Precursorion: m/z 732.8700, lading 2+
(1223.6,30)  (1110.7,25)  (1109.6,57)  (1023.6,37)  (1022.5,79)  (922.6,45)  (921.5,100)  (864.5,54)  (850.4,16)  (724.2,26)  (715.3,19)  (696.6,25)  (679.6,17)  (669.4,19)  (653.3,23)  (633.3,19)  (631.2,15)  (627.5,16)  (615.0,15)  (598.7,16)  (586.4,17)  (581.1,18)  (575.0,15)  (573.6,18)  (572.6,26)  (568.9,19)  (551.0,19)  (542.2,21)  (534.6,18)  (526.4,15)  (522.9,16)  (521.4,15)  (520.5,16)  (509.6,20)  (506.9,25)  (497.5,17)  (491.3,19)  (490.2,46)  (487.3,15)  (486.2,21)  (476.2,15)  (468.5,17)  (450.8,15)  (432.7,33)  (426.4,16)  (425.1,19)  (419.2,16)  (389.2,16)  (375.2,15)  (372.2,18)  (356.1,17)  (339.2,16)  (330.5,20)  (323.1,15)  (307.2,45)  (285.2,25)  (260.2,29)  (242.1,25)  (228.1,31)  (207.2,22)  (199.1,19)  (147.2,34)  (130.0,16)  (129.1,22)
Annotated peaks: 921.5 is y(8); 1022.5 is y(9); 1109.6 is y(10); 864.5 is y(7); 490.2 is y(4); 922.6 is y(8) iso1; 1023.6 is y(9) iso1; 147.2 is y(1); 432.7 is y(7)++; 1223.6 is y(11); 260.2 is y(2); 1110.7 is y(10) iso1; 242.1 is b(3); 653.3 is y(5); 129.1 is b(2); 425.1 is b(5)-H2O; 491.3 is y(4) iso1; 339.2 is b(4)-NH3; 389.2 is y(3)
Peptide call: AGLNSTGPNYTEIK (secure, 99%)
Error: -0.1 ppm
Cleavages seen: 11 of 13
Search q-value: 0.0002
Source protein: Endoglucanase G (celCCG, P37700)
Precursor neutral mass: 1463.725 Da

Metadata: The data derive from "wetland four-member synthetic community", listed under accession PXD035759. A four-species synthetic wetland community (cellulolytic fermenter, sulfate reducer, hydrogenotrophic and acetoclastic methanogens) was grown on cellulose for 7 days, with or without daily sulfate addition, to study cross-feeding and the response to sulfate intrusion. Sample details: organism: Ruminiclostridium cellulolyticum + Desulfovibrio vulgaris + Methanospirillum hungatei + Methanosaeta concilii; strain: H10 + Hildenborough + JF-1 + GP6; material: cells (quad-culture cell pellet); medium: modified VM medium with 10 g/L cellulose. The sample was digested using trypsin. Fragmentation was carried out by HCD, with LTQ Orbitrap Elite as the instrument. Expect fragment mass errors of up to 0.5 m/z.